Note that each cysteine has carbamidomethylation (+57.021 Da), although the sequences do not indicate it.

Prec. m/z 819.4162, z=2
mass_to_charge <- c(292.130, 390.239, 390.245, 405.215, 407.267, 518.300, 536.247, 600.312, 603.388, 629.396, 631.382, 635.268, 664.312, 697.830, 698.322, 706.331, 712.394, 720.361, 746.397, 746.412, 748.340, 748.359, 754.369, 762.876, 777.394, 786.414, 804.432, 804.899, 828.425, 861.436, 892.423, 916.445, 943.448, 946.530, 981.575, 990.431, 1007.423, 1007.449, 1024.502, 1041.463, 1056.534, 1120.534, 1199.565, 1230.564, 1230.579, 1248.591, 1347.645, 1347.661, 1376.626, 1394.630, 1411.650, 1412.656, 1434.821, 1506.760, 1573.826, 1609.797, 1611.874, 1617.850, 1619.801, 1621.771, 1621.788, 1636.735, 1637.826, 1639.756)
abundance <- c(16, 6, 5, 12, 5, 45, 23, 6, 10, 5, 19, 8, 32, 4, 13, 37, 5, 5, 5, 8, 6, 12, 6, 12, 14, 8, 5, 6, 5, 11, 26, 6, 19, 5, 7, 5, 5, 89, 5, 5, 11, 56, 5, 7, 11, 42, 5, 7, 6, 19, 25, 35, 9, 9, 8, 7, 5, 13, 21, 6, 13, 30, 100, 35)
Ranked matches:
* IIYQIDDIQDVM[+15.9949]R 99%
Mods: oxidation on M12
Elemental formula: C71H116N18O24S
Theoretical neutral mass: 1636.8131 Da
Bond coverage: 9 of 12
From protein: AsnC family transcriptional regulator (D1631_15395, A0A3M7TJD9)
Location: 121-133
Fragment ions: 292.130 int YQ; 390.239 b3; 405.215 int IYQ; 518.300 b4; 536.247 y4; 600.312 y5-CH4SO; 603.388 a5; 631.382 b5; 664.312 y5; 706.331 y11²⁺; 746.412 b6; 754.369 y12-NH3²⁺; 762.876 y12²⁺; 777.394 y6; 828.425 y7-CH4SO; 861.436 b7; 892.423 y7; 943.448 y8-CH4SO; 990.431 y8-NH3; 1007.449 y8; 1056.534 y9-CH4SO; 1120.534 y9; 1230.579 y10-H2O; 1248.591 y10; 1347.661 y11-CH4SO; 1394.630 y11-NH3; 1411.650 y11; 1412.656 y11+i; 1637.826 parent

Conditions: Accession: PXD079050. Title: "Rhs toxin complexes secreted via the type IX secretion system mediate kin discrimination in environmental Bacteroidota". Organism: Chryseobacterium nematophagum. The sample: material: culture supernatant (secreted proteins); time: overnight culture; extract: TCA precipitation. Protease used: trypsin. The data come from timsTOF HT.